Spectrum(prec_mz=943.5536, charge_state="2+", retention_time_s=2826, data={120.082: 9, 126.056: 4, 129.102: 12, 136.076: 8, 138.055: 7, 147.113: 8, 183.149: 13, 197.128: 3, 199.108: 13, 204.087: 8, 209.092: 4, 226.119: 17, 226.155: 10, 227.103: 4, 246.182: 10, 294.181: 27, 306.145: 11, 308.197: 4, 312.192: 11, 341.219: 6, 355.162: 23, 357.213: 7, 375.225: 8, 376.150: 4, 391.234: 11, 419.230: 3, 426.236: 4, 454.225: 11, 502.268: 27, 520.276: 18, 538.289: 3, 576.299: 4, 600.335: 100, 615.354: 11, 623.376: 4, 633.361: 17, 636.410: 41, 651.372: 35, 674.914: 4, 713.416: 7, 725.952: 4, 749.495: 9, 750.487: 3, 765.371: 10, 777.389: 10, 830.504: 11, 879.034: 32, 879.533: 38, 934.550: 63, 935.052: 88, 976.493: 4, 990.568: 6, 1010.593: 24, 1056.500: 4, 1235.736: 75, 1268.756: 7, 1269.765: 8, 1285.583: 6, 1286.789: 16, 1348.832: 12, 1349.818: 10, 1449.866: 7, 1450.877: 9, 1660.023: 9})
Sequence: EPPLTLPKPSLIPQEVK - confident
Mods: none
Formula: C88H148N20O25
Explained intensity: 80%
Backbone bonds with an ion: 11 of 16
Protein match: Ataxin-1 (ATXN1, P54253)
Protein positions: 788-804
Measured neutral mass: 1885.093 Da
Order not fixed by the main ion series: P3-L4, P7-K8, P9-L11, P13-Q14
Peaks accounted for:
  147.113 y1
  246.182 y2
  375.225 y3
  600.335 y5
  713.416 y6
  1010.593 y9
  1235.736 y11
  1348.832 y12
  674.914 y12 2+
  1449.866 y13
  1660.023 y15
  830.504 y15 2+
  879.034 y16 2+
  227.103 b2
  538.289 b5
  651.372 b6
  1286.789 b12
  129.102 y1-H2O
  357.213 y3-H2O
  209.092 b2-H2O
  306.145 b3-H2O
  419.230 b4-H2O
  520.276 b5-H2O
  633.361 b6-H2O
  1268.756 b12-H2O
  1269.765 b12-NH3
  199.108 a2
  623.376 a6
  934.550 prec-H2O 2+
  935.052 prec-NH3 2+
  226.119 internal PQ
  226.155 internal PK
  294.181 internal PLT-H2O
  308.197 internal PPL
  312.192 internal PLT
  355.162 internal PQE
  636.410 internal PKPSLI
  879.533 y16 2+ isotope
  1450.877 y13 isotope

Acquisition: Origin (species): Homo sapiens. Ions fragmented via HCD.